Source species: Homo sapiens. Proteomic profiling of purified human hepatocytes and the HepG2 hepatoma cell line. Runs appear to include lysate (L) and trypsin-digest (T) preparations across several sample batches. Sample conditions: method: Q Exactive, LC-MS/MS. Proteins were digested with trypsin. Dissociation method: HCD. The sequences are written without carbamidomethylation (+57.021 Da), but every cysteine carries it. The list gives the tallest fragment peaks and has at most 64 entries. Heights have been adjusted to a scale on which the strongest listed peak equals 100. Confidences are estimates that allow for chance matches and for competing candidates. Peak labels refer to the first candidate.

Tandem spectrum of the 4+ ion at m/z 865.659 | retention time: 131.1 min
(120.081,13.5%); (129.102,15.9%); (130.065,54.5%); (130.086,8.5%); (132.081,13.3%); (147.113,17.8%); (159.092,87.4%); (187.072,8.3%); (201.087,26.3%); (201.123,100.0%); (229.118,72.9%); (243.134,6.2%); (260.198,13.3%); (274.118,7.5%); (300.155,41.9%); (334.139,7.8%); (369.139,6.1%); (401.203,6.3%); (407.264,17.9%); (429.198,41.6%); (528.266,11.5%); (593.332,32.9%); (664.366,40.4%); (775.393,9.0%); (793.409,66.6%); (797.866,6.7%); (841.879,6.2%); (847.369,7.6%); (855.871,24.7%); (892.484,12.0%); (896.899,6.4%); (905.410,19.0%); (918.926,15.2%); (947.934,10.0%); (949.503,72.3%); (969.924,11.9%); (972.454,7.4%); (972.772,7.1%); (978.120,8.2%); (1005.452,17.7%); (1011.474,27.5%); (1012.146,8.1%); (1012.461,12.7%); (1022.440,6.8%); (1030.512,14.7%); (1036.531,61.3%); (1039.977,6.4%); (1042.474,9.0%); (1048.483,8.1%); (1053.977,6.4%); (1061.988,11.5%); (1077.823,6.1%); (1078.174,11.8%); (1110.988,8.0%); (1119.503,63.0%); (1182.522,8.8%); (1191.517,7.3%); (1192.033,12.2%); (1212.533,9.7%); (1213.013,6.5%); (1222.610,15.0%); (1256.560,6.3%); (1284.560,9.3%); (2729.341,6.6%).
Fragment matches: 147.113 (y1 +K), 260.198 (y2 +L), 407.264 (y3 +F), 593.332 (y5 +GE), 664.366 (y6 +A), 793.409 (y7 +E), 892.484 (y8 +V), 949.503 (y9 +G), 1036.531 (y10 +S), 1222.610 (y11 +W), 978.120 (y29³⁺), 229.118 (b2 +DL), 300.155 (b3 +A), 429.198 (b4 +E), 528.266 (b5 +V), 918.926 (b19²⁺), 1011.474 (b21²⁺ +GQ), 1061.988 (b22²⁺ +T), 1119.503 (b23²⁺ +D), 1212.533 (b24²⁺ +W), 1284.560 (b26²⁺ +SG), 129.102 (y1-H2O), 130.086 (y1-NH3), 775.393 (y7-H2O), 1110.988 (b23-NH3²⁺), 201.123 (a2), 401.203 (a4), 187.072 (internal-GE), 201.087 (internal-AE), 274.118 (internal-WS), 334.139 (internal-GEF), 120.081 (immonium F), 159.092 (immonium W)
Possible sequences:
#1 DLAEVGEGGGHSQARESGVGQTDWSGVEAGEFLK (prob. 0.99)
Formula: C146H223N43O55 | Calculated monoisotopic mass: 3458.5975 Da | Explained intensity: 74% | From protein: 182 kDa tankyrase-1-binding protein (TNKS1BP1, Q9C0C2) | Species: Homo sapiens | Neutral mass: 3458.607 Da | Residues the ladder does not order: D1-L2, G6-V19, G20-Q21, G30-E31